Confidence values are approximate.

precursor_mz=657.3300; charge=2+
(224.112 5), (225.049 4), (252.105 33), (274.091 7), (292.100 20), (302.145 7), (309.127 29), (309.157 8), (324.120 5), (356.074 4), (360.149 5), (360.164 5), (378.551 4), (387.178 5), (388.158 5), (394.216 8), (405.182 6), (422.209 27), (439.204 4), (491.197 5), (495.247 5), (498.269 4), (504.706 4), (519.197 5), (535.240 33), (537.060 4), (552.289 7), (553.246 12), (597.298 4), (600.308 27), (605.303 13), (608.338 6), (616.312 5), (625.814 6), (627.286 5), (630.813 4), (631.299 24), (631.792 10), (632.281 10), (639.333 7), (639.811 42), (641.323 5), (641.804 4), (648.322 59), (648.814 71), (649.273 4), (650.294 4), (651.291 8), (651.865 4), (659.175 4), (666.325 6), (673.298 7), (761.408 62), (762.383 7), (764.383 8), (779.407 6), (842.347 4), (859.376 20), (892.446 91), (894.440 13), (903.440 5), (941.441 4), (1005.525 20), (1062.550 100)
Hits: {"NHGIMLLSASDR": "99%"}
Modifications: none; Formula: C54H92N18O18S; Cleavages seen: 7 of 11; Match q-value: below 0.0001
Fragment assignments: a2 224.112 | b2 252.105 | b3-NH3 292.100 | b3 309.127 | y3-NH3 360.149 | a4 394.216 | b4-NH3 405.182 | b4 422.209 | int(HGIM) 439.204 | y5 535.240 | b5 553.246 | y11 2+ 600.308 | y6-NH3 631.299 | y6 648.322 | parent-NH3 2+ 648.814 | b6 666.325 | y7 761.408 | b7-NH3 762.383 | b7 779.407 | y8 892.446 | y9 1005.525 | y10 1062.550

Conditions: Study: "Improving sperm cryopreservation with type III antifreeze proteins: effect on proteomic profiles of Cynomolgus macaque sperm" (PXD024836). Conditions of this sample: organism: Macaca fascicularis; material: sperm. Cleavage enzyme: trypsin. Data acquired on timsTOF Pro.